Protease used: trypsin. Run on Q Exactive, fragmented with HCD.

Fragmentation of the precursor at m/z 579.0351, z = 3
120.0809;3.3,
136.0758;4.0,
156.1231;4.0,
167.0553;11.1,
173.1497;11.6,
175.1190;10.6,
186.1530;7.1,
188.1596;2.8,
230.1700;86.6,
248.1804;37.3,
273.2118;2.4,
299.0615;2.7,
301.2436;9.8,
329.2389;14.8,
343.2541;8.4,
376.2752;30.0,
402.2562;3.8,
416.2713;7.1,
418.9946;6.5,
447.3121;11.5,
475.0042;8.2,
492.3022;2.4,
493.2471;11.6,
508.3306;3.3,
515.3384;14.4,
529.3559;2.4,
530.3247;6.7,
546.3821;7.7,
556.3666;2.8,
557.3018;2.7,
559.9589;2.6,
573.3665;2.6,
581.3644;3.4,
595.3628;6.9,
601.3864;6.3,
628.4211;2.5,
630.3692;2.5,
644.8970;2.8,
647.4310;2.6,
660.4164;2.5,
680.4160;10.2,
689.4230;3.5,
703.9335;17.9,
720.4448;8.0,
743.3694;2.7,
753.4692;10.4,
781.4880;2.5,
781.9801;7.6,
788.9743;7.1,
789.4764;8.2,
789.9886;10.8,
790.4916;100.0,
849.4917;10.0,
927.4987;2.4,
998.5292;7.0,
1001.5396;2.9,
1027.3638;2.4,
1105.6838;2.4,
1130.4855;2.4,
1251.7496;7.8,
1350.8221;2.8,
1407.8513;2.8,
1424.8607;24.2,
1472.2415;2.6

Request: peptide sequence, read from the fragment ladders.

With m/z 579.0351 and charge 3+, the precursor has a neutral mass of 1734.083 Da.

In the y series, reading runs from the C-terminus and begins at water plus a proton (19.018):
y1 376.2752: +357.2574 = K(+229.16)
y2 447.3121: +71.0369 = A
y3 546.3821: +99.0700 = V
y5 720.4448: +174.0627 = maybe S + S
y6 849.4917: +129.0469 = E
Between the last y ion and the whole peptide (MH+): 885.60 = an open gap

b fragments, read from the N-terminus, starting with one proton (1.007):
b1 329.2389: +328.2316 = V with the terminal +229.16
b2 416.2713: +87.0324 = S
b3 529.3559: +113.0846 = L/I

b 529.3559 plus y 849.4917 differs from the neutral mass plus two protons by 357.25 = K(+229.16)

The steps fix (+229.16)-VSLK(+229.16)E[174.0627 Da]VAK(+229.16), where a mass stands for residues that they leave open. Leu and Ile weigh the same, so both are written L.

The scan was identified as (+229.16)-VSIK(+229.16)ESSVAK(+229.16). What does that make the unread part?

174.0627 Da is SS, whose residues add up to 174.064.
Its calculated mass is 1734.086 Da, and the precursor gives 1734.083.

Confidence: 99%
Labelled peaks:
376.28  y1
447.31  y2
546.38  y3
720.44  y5
849.49  y6
660.42  y8^2
703.93  y9^2
329.24  b1
416.27  b2
529.36  b3
508.33  b5^2
595.36  b7^2
644.90  b8^2
680.42  b9^2
301.24  a1
230.17  intact tag